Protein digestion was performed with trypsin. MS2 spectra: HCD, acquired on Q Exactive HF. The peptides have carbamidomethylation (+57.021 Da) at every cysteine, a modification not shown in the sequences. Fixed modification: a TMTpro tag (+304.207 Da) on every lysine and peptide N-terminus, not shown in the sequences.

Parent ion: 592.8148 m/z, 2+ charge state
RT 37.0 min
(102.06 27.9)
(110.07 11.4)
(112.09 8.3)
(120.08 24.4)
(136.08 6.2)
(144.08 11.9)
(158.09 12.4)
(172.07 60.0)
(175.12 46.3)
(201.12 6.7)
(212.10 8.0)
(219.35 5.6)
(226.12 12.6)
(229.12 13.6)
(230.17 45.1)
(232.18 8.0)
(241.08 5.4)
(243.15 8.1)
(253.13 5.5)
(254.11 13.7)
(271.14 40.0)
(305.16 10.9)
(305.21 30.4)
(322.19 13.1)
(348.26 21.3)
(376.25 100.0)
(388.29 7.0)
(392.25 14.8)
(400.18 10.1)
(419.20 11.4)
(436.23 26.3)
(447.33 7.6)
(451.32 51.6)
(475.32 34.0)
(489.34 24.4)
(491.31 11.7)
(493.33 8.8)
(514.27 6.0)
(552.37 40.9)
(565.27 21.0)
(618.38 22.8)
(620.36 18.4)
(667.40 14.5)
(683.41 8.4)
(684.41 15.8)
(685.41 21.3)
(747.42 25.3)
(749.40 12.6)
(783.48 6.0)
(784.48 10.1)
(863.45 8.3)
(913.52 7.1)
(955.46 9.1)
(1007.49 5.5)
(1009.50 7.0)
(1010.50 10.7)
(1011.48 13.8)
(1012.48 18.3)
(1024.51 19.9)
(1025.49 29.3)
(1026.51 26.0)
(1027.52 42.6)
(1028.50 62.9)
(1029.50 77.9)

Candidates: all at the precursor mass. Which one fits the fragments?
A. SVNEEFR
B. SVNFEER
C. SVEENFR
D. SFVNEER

Option: C; peptide: SVEENFR.

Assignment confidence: very high
Annotated peaks: imm. E at 102.06, imm. R-17 at 112.09, imm. F at 120.08, y1-17 at 158.09, y1 at 175.12, y2-17 at 305.16, tag ion at 305.21, y2 at 322.19, b1 at 392.25, y3-17 at 419.20, y3 at 436.23, b2 at 491.31, y4 at 565.27, b3 at 620.36, b4 at 749.40, b5 at 863.45